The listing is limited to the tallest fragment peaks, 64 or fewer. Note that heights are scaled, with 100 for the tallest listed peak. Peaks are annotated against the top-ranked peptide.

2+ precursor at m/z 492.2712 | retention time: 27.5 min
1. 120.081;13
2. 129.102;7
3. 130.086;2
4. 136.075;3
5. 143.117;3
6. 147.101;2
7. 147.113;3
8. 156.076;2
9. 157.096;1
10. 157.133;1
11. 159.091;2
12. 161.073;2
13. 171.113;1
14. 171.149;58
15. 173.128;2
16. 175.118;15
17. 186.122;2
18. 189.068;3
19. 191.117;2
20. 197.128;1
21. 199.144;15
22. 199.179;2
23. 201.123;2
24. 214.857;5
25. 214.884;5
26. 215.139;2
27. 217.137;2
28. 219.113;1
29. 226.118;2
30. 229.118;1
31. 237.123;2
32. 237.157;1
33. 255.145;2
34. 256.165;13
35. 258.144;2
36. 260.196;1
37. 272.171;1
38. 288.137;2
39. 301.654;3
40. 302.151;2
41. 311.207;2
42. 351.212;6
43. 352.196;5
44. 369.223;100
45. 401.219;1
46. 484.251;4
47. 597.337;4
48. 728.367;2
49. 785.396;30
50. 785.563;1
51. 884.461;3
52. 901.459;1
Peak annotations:
175.118	y1 +R
272.171	y2 +P
369.223	y3 +P
484.251	y4 +D
597.337	y5 +L
728.367	y6 +M
785.396	y7 +G
884.461	y8 +V
199.144	b2 +VV
256.165	b3 +G
255.145	y2-NH3
351.212	y3-H2O
352.196	y3-NH3
171.149	a2
129.102	int(VG-CO)
157.096	int(VG)
161.073	int(GM-CO)
189.068	int(GM)
201.123	int(LD-CO)
229.118	int(LD)
288.137	int(VGM)
302.151	int(GML)
401.219	int(VGML)
Possible identities:
  VVGMLDPPR | 0.99
Mods: none | Molecular formula: C43H74N12O12S | Calculated mass: 982.5270 Da | Precursor error: +0.9 ppm | Share of listed intensity explained: 79% | Cleavages seen: 8 of 8 | Protein match: Sarcoplasmic/endoplasmic reticulum calcium ATPase 1 (Atp2a1, Q8R429) | Neutral mass: 982.528 Da | Residues whose order the peaks leave open: none

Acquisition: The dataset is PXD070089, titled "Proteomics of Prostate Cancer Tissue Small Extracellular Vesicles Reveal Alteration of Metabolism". Source species: Mus musculus. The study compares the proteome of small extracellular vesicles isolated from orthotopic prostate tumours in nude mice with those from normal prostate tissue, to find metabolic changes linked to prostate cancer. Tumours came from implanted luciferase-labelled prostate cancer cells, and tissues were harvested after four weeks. Sample details: material: prostate tissue small extracellular vesicles; extract: ultracentrifugation with iodixanol density cushion. Protease: trypsin. Instrument and fragmentation method: Q Exactive HF, HCD.